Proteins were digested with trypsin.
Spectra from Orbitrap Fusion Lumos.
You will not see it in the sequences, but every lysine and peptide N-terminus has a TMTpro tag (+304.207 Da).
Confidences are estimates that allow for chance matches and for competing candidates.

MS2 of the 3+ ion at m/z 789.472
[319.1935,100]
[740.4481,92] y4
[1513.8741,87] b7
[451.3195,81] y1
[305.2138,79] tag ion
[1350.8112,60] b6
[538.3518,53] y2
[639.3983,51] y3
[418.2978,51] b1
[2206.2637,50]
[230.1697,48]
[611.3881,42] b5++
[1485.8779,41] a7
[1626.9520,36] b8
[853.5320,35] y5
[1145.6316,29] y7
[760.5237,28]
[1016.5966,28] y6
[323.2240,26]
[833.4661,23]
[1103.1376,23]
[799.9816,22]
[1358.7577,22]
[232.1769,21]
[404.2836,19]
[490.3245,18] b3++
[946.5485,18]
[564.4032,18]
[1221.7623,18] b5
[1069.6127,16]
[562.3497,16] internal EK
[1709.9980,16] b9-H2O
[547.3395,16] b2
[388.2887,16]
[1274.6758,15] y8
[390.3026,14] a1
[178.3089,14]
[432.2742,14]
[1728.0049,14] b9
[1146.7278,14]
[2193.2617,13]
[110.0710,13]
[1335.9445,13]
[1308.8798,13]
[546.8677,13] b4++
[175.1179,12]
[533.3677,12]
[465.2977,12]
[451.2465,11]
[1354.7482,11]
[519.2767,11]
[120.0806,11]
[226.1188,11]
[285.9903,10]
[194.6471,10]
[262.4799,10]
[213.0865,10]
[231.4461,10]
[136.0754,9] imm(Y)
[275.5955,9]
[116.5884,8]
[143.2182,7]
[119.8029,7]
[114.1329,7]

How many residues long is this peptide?
The peptide has 12 residues.

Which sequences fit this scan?
IEKLEEYITTSK
Confidence in the match: almost certain
Lower-ranked matches: nothing close